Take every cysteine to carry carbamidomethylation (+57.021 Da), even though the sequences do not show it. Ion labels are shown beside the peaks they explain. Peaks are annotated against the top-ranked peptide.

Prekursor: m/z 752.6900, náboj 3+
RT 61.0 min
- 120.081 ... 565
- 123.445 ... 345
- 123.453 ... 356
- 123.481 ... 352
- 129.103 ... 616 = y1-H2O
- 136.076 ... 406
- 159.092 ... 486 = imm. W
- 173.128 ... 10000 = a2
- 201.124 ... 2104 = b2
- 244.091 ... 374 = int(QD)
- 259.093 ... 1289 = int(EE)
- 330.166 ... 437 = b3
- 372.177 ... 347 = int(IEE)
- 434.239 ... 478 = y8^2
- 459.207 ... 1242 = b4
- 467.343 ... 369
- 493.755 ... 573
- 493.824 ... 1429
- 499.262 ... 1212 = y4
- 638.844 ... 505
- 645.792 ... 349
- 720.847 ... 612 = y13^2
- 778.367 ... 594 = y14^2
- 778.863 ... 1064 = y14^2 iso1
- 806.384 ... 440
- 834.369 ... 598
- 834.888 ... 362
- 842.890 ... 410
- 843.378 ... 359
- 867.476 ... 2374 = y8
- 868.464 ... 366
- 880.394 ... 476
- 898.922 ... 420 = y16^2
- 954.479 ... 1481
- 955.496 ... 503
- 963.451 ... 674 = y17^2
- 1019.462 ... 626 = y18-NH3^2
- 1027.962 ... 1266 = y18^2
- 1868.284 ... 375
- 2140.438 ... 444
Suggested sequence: SIEELQDWDGQSPATVSHQK as its M+1 isotope (probable)
Modifications: none
Chemical formula: C96H147N27O36
Residues the ladder does not order: S1-I2, L5-Q6, W8-S12, P13-V16, S17-K20

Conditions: organism=Homo sapiens. Conditions of this sample: clinical group: acute myeloid leukemia; method: Q Exactive LC-MS/MS. The enzyme used for digestion was trypsin. Ion dissociation was performed by HCD.